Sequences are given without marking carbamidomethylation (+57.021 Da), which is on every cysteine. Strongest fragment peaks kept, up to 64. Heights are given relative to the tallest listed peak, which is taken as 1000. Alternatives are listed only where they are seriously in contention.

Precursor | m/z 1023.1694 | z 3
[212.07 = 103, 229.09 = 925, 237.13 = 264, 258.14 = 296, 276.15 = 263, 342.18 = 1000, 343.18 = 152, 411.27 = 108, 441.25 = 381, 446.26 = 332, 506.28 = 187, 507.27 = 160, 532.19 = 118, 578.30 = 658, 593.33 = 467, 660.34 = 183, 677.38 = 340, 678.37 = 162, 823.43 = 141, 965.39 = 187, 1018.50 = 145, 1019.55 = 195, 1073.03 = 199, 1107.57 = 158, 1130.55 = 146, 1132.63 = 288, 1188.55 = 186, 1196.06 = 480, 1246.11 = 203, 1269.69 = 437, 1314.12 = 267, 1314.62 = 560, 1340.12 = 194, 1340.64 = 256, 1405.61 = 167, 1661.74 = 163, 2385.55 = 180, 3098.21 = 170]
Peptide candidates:
#1 NNLVHVMDGYFDQGAHHLNVNVFGIEK (99%)
PTMs: none
Elemental formula: C137H203N39O40S
Intensity explained: 78%
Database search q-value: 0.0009
Source protein: Formate acetyltransferase (pflB, E6MHQ6)
Residues: 675-701
Protein's organism: Pseudoramibacter alactolyticus
Order not shown by the fragments: M7-D8, G9-D12, Q13-A15, N19-N21, E26-K27
Assignments:
[212.07 = 103 [b2-NH3+], 229.09 = 925 [b2+], 237.13 = 264 [internal VH], 258.14 = 296 [y2-H2O+], 276.15 = 263 [y2+], 342.18 = 1000 [b3+], 343.18 = 152 [?], 411.27 = 108 [?], 441.25 = 381 [b4+], 446.26 = 332 [y4+], 506.28 = 187 [?], 507.27 = 160 [?], 532.19 = 118 [?], 578.30 = 658 [b5+], 593.33 = 467 [y5+], 660.34 = 183 [b6-NH3+], 677.38 = 340 [b6+], 678.37 = 162 [?], 823.43 = 141 [y15-NH3++], 965.39 = 187 [?], 1018.50 = 145 [?], 1019.55 = 195 [y9+], 1073.03 = 199 [y19++], 1107.57 = 158 [?], 1130.55 = 146 [?], 1132.63 = 288 [y10+], 1188.55 = 186 [b21++], 1196.06 = 480 [y21++], 1246.11 = 203 [?], 1269.69 = 437 [y11+], 1314.12 = 267 [y23++], 1314.62 = 560 [y23++ 13C], 1340.12 = 194 [b24++], 1340.64 = 256 [?], 1405.61 = 167 [b12+], 1661.74 = 163 [b15+], 2385.55 = 180 [?], 3098.21 = 170 [?]]

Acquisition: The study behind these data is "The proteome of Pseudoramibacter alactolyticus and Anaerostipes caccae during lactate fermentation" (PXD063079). Organisms in this study: Anaerostipes caccae and Pseudoramibacter alactolyticus. The proteins were cleaved with trypsin. Setup: Q Exactive, HCD.